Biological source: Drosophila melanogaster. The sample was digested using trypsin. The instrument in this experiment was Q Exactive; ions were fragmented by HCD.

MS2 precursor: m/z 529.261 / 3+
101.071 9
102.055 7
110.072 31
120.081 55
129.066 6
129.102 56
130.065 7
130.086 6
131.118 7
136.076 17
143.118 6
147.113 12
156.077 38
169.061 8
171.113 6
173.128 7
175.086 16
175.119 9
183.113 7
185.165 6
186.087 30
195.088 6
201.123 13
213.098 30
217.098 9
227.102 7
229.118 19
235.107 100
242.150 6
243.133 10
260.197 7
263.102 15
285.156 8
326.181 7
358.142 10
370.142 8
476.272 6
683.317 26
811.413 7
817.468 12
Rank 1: DFGQVEVKPEMIGH 0.99
PTMs: none
Theoretical neutral mass: 1584.7606 Da
Matched intensity: 64%
Bond coverage: 7 of 13
Protein: 40S ribosomal protein S15 (RpS15, Q7JZW2)
Taxon: Drosophila melanogaster
Peak identities: 235.107 [a2], 120.081 [imm(F)], 156.077 [y1], 110.072 [imm(H)], 186.087 [int(GQ)], 213.098 [y2], 683.317 [y6], 229.118 [y4 2+], 263.102 [b2], 358.142 [int(PEM)], 101.071 [imm(Q)], 285.156 [int(GQV)], 102.055 [imm(E)], 227.102 [int(PE)], 326.181 [y3], 811.413 [y7], 195.088 [y2-H2O], 171.113 [int(IG)], 143.118 [int(IG-CO)]